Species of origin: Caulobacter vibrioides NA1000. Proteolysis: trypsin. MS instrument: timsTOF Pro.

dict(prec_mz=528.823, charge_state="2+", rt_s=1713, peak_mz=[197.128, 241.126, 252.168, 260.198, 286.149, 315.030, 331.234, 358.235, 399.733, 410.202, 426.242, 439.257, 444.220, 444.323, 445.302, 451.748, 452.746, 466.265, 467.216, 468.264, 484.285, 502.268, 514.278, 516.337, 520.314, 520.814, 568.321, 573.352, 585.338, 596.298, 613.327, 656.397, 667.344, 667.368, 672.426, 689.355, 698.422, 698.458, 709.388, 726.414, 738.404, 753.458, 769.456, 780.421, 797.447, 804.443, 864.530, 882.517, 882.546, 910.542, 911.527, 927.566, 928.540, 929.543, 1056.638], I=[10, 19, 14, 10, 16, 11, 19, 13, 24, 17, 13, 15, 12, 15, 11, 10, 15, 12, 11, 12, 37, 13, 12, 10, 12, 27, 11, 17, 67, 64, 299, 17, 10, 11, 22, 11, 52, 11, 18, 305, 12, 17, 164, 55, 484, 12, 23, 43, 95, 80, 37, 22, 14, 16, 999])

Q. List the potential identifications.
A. REVVELAIK 99%

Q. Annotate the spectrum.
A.
260.198 y2
286.149 b2
331.234 y3
444.323 y4
484.285 b4
520.314 precursor-NH3^2
573.352 y5
596.298 b5-NH3
613.327 b5
672.426 y6
709.388 b6-NH3
726.414 b6
769.456 a7
780.421 b7-NH3
797.447 b7
882.517 y8-H2O
910.542 b8
1056.638 precursor

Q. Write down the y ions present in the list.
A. y2, y3, y4, y5 and y6.

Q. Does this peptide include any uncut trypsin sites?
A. Total missed: 1 (after R1).

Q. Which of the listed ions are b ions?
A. b2, b4, b5, b6, b7 and b8.

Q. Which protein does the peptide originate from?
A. Glutamate synthase [NADPH] large chain (gltB, A0A0H3CDU5), residues 44 to 52.